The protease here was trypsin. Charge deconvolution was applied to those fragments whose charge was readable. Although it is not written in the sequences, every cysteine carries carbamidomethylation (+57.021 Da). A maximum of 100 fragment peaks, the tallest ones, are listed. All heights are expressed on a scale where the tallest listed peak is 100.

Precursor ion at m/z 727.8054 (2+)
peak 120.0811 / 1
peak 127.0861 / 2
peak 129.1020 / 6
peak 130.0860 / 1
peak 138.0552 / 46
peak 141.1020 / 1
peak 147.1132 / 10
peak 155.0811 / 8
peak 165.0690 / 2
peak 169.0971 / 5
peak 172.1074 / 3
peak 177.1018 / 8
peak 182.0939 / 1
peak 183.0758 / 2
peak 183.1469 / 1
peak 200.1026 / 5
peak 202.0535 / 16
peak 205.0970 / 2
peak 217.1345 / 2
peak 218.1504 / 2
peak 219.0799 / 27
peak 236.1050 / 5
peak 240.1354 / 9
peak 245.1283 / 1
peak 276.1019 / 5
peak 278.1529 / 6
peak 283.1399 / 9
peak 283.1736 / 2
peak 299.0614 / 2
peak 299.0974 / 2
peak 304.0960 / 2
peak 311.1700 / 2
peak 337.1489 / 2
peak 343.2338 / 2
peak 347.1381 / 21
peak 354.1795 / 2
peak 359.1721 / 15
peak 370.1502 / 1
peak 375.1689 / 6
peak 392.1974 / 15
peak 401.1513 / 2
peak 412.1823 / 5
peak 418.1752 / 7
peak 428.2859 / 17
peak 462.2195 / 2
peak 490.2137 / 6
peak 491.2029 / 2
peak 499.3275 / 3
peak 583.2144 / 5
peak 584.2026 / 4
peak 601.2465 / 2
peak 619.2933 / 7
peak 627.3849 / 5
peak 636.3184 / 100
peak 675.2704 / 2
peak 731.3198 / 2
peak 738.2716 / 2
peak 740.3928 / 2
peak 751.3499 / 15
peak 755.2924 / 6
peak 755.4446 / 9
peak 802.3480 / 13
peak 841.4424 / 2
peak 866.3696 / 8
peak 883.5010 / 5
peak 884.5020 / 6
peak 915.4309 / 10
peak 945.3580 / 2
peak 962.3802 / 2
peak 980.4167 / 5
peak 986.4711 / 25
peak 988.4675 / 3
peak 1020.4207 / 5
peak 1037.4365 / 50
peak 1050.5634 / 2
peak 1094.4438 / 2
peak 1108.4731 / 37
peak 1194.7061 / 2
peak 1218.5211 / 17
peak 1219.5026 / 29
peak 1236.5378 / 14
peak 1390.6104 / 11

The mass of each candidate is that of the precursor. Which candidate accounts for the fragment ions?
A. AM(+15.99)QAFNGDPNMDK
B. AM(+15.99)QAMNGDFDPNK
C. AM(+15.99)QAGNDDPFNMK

Choose C, AM(+15.99)QAGNDDPFNMK. Compare the matched b and y ions: 7 for A, 7 for B and 13 for C.

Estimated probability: 99%
Annotated peaks:
120.08 imm F
129.10 y1-H2O
130.09 y1-NH3
147.11 y1
155.08 b2-CH4SO
172.11 internal-QA-CO
200.10 internal-QA
217.13 internal-PF-CO
219.08 b2
245.13 internal-PF
276.10 internal-M(+15.99)Q
278.15 y2
283.14 b3-CH4SO
347.14 b3
354.18 b4-CH4SO
359.17 internal-PFN
375.17 y3-NH3
392.20 y3
401.15 b4-NH3
418.18 b4
490.21 internal-PFNM
619.29 y5-NH3
636.32 y5
751.35 y6
755.29 b8-CH4SO
866.37 y7
980.42 y8
1020.42 y9-NH3
1037.44 y9
1108.47 y10
1218.52 y11-H2O
1219.50 y11-NH3
1236.54 y11